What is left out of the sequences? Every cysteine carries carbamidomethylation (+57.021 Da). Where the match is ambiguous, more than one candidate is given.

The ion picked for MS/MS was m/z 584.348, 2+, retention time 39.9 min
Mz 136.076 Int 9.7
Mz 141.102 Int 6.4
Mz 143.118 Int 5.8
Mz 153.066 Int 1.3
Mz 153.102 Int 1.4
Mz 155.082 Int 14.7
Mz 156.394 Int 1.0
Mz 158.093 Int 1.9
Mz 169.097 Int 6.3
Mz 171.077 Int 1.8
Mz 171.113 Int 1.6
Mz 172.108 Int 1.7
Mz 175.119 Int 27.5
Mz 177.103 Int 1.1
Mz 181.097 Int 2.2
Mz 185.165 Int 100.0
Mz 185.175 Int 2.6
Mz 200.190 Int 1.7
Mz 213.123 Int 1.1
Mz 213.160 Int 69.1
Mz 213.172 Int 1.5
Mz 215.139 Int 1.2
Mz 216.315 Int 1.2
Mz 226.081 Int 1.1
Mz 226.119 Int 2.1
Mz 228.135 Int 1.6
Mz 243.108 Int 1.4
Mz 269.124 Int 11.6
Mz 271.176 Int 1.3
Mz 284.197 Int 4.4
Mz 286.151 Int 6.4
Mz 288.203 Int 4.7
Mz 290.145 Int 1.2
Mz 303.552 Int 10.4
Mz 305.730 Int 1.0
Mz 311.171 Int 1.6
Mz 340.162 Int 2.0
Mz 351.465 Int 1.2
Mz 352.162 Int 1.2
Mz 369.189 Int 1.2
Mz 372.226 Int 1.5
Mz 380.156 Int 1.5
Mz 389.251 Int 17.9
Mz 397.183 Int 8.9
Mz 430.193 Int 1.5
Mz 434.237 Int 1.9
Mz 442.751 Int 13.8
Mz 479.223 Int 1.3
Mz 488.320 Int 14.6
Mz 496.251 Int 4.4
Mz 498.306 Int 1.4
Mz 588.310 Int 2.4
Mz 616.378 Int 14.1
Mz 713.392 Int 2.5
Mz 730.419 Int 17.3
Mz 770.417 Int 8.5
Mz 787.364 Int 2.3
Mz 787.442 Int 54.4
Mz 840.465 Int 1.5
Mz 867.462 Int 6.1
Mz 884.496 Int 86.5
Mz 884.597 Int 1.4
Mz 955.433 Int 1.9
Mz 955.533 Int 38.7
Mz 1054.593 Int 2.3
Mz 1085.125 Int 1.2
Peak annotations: 175.119 = y1+, 288.203 = y2+, 389.251 = y3+, 488.320 = y4+, 616.378 = y5+, 730.419 = y6+, 787.442 = y7+, 884.496 = y8+, 442.751 = y8++, 955.533 = y9+, 1054.593 = y10+, 213.160 = b2+, 284.197 = b3+, 158.093 = y1-NH3+, 271.176 = y2-NH3+, 372.226 = y3-NH3+, 713.392 = y6-NH3+, 770.417 = y7-NH3+, 867.462 = y8-NH3+, 434.237 = y8-NH3++, 185.165 = a2+, 141.102 = internal-AP-CO, 143.118 = internal-VA-CO, 155.082 = internal-PG, 169.097 = internal-AP, 171.113 = internal-VA, 215.139 = internal-TL, 226.119 = internal-APG, 228.135 = internal-QV, 243.108 = internal-NQ, 269.124 = internal-PGN, 340.162 = internal-APGN, 397.183 = internal-PGNQ, 496.251 = internal-PGNQV
Peptide: LVAPGNQVTLR
Match confidence: high, 99%
Modifications: none | Formula: C51H90N16O15 | Calculated monoisotopic mass: 1166.6772 Da | Explained intensity: 89% | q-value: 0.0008 | Organism: Equus caballus | Cleavage: one end was not made by the enzyme

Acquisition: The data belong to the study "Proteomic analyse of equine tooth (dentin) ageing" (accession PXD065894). The sample was obtained from Equus caballus. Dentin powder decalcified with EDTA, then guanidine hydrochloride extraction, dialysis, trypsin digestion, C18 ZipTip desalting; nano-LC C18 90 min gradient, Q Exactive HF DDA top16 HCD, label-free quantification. The sample: material: dentin. Proteins were digested with trypsin. The data come from Q Exactive HF.